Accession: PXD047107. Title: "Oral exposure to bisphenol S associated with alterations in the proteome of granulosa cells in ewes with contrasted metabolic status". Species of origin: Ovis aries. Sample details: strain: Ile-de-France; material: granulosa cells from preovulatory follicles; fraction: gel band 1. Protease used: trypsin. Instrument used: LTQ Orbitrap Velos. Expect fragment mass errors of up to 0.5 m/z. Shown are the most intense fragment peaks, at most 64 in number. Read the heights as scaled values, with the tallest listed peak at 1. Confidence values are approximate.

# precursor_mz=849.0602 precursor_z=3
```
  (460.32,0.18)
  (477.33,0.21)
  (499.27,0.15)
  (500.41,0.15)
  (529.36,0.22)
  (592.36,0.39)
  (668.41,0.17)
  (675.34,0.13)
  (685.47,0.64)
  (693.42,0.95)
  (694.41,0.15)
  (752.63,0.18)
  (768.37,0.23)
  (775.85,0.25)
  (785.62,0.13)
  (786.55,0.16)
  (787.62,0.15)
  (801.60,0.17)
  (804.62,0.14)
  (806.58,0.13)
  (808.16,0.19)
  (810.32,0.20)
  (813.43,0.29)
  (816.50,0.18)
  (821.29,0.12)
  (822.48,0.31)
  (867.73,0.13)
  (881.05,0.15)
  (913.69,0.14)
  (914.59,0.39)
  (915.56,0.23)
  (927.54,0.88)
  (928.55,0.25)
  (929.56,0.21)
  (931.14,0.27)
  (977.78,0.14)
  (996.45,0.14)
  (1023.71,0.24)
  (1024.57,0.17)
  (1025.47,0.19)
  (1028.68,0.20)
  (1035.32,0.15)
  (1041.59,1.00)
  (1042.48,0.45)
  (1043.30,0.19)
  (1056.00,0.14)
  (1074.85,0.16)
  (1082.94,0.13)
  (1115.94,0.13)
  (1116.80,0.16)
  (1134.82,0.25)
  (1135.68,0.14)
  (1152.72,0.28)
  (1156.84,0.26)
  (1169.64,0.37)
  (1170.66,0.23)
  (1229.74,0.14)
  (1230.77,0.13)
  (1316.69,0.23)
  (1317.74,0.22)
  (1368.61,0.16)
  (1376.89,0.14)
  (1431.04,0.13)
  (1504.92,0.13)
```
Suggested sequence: WKVDGVTQNSNFQNSFTDQDSK, 0.99
PTMs: none
Elemental formula: C109H161N31O40
Bonds covered: 13 of 21
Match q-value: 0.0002
From protein: Ig-like domain-containing protein (JEQ12_013893, A0A836A6X3)
Residues: 47-68
Taxon: Ovis aries
Order taken from the database: W1-D4, G5-V6, S10-N11, S15-F16, Q19-D20, S21-K22
Assigned peaks:
460.32,y4-NH3
477.33,y4
529.36,b4
592.36,y5
668.41,b6-NH3
685.47,b6
693.42,y6
694.41,y6 isotope
786.55,b7
810.32,b14 2+
816.50,y14 2+
822.48,y7-H2O
914.59,b8
915.56,b8 isotope
927.54,y8
928.55,y8 isotope
931.14,y16 2+
977.78,b17 2+
1028.68,b9
1035.32,b18 2+
1041.59,y9
1042.48,y9 isotope
1156.84,b20 2+
1169.64,y10
1170.66,y10 isotope
1229.74,b11
1230.77,b11 isotope
1316.69,y11
1317.74,y11 isotope
1376.89,b12
1504.92,b13